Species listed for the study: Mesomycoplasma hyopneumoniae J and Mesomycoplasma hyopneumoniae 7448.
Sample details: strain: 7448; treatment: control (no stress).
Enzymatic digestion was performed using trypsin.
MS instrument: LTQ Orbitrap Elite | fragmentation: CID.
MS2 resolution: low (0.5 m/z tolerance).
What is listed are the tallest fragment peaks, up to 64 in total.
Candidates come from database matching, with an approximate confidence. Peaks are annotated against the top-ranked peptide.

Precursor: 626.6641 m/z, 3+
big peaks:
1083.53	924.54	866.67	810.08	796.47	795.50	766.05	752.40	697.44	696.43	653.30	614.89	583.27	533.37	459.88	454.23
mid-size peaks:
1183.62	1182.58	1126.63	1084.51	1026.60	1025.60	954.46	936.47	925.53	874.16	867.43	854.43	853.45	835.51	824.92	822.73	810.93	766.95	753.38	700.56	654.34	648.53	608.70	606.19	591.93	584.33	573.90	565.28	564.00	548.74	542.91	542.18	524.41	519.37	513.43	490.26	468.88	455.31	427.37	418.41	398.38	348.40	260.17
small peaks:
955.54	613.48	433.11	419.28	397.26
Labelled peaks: 696.43 y6 | 583.27 y5 | 795.50 y7 | 752.40 b6 | 454.23 y4 | 533.37 b9-H2O²⁺ | 810.08 b14²⁺ | 653.30 b5 | 697.44 y6 isotope | 866.67 b15²⁺ | 796.47 y7 isotope | 924.54 y8 | 1083.53 b9 | 853.45 b7 | 753.38 b6 isotope | 468.88 b8-H2O²⁺ | 564.00 y10²⁺ | 1084.51 b9 isotope | 591.93 b10²⁺ | 1025.60 y9 | 513.43 y9²⁺ | 584.33 y5 isotope | 427.37 b7²⁺ | 654.34 b5 isotope | 854.43 b7 isotope | 925.53 y8 isotope | 1182.58 b10 | 455.31 y4 isotope | 835.51 b7-H2O | 542.18 b9²⁺ | 954.46 b8 | 565.28 y5-H2O | 1026.60 y9 isotope | 936.47 b8-H2O | 1183.62 b10 isotope | 398.38 y7²⁺ | 1126.63 y10 | 648.53 b11²⁺ | 490.26 b4 | 260.17 y2 | 955.54 b8 isotope | 397.26 y3 | 433.11 b3 | 613.48 y11²⁺
Best candidate: RFEGYVTTEVLEGHLK, probability 99%
PTMs: none | Chemical formula: C85H132N22O26 | Error: +1.1 ppm | Backbone bonds with an ion: 13 of 15 | Source protein: Putative thioredoxin (MHJ_0380, Q4A9V3) | Protein's organism: Mesomycoplasma hyopneumoniae | Observed mass: 1876.970 Da